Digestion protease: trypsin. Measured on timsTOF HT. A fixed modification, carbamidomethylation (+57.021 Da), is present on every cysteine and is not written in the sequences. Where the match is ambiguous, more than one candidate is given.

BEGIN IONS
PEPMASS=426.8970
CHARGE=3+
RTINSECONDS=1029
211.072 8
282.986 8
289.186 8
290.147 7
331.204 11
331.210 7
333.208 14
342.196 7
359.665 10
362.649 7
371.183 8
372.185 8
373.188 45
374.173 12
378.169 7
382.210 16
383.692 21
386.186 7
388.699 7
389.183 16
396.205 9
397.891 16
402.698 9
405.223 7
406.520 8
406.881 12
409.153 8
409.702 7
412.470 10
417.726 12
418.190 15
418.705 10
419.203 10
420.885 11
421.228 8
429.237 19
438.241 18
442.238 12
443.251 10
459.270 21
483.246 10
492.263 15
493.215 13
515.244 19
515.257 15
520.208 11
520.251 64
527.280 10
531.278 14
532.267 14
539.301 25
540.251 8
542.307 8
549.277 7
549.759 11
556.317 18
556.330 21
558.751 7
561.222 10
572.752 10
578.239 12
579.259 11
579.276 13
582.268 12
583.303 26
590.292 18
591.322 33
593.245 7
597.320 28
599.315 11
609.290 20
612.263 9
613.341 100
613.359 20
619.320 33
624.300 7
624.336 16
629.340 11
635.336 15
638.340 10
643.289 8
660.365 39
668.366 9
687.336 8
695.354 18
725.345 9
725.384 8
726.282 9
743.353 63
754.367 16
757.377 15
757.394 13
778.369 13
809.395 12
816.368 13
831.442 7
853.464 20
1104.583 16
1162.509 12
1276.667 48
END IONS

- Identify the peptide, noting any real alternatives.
  1. RTDFVKQQEK (0.95)

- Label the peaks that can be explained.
  b4 = 520.251; b3 = 373.188; y5 = 660.365; b5 = 619.320; a5 = 591.322; y4-NH3 = 515.244; b7-H2O²⁺ = 429.237; b7²⁺ = 438.241; y9-H2O = 1104.583; y4 = 532.267; precursor-NH3³⁺ = 421.228

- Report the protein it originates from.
  GLPGLI family protein (D1631_02685, A0A3M7TBW0), residues 212 to 221; number of other genes with the same peptide: 1.

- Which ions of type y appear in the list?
  y4 and y5.